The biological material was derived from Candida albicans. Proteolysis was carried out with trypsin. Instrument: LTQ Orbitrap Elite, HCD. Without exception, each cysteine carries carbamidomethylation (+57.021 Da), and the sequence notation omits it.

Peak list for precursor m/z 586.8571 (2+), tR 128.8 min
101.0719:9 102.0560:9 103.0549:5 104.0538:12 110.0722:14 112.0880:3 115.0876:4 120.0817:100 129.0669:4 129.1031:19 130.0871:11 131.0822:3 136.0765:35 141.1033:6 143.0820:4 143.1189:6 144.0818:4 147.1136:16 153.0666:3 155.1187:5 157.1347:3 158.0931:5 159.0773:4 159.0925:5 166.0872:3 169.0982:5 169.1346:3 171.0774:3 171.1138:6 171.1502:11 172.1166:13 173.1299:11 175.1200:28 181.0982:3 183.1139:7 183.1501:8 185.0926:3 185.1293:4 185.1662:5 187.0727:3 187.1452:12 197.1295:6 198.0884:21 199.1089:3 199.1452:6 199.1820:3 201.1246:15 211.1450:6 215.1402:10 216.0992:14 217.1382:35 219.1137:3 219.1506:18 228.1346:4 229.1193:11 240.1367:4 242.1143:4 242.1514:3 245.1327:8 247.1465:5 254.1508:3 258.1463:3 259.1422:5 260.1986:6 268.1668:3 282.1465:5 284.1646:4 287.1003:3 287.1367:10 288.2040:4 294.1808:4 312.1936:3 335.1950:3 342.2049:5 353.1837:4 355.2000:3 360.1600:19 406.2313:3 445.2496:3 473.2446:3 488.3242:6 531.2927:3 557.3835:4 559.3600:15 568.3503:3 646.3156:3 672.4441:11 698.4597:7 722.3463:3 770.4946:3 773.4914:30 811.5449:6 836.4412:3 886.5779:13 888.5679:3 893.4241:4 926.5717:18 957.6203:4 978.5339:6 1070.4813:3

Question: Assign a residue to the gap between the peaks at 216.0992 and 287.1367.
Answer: Observed 71.0375, residue mass 71.0371, matched to alanine (A).

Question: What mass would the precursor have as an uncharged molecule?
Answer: Neutral mass = 2 × (m/z − 1.00728) = 1171.700 Da.

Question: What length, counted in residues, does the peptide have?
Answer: It contains 12 residues.

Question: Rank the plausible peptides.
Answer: GSAALTLASLLR
Match probability: 99%

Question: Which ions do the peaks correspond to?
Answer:
* 175.1200 = y1 +R
* 288.2040 = y2 +L
* 488.3242 = y4 +SL
* 559.3600 = y5 +A
* 672.4441 = y6 +L
* 773.4914 = y7 +T
* 886.5779 = y8 +L
* 957.6203 = y9 +A
* 216.0992 = b3 +GSA
* 287.1367 = b4 +A
* 158.0931 = y1-NH3
* 198.0884 = b3-H2O
* 259.1422 = a4
* 112.0880 = immonium R-NH3

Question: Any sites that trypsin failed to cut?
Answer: No.

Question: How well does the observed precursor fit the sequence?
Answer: Calc. m/z 586.8535, error +6.1 ppm.

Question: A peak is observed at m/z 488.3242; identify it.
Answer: The ion y4 gives the peak at m/z 488.3242; it corresponds to the last 4 residues (SLLR), charge 1+.

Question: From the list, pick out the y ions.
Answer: y1, y2, y4, y5, y6, y7, y8 and y9.